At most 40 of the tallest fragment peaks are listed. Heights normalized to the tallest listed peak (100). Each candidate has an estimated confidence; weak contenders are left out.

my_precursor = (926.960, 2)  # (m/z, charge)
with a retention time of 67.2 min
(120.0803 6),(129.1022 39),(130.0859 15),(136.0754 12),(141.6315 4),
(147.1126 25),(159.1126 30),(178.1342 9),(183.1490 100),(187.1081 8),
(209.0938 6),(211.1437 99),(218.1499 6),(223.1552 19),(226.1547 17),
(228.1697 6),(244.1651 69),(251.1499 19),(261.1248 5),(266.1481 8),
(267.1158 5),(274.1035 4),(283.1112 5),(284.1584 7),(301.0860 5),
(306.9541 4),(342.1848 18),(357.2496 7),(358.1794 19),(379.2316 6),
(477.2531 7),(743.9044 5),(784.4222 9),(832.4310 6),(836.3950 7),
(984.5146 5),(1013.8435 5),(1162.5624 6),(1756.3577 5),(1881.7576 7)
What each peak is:
129.1022,y1-H2O
130.0859,y1-NH3
136.0754,immonium Y
147.1126,y1
159.1126,a2
187.1081,b2
226.1547,y2-H2O
244.1651,y2
266.1481,b3-H2O
274.1035,internal SGE
284.1584,b3
342.1848,internal MLP
357.2496,y3
358.1794,internal PLM[+15.9949]
379.2316,b4-H2O
832.4310,y8
Top hit: SVPLM[+15.9949]YNSLASGEMLPK 0.60 or SVPLMYNSLASGEM[+15.9949]LPK 0.30
Same sequence; the site is what is uncertain.
Observed mass: 1851.905 Da

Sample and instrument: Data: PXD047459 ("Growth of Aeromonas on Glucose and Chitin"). Species in the dataset: Aeromonas bestiarum and Aeromonas rivuli. Sample details: strain: DSM 13956; material: culture supernatant (secretome); medium: M9 minimal medium with amorphous chitin 0.5 g/L. Digest: trypsin. Instrument: Q Exactive HF (fragmentation by HCD).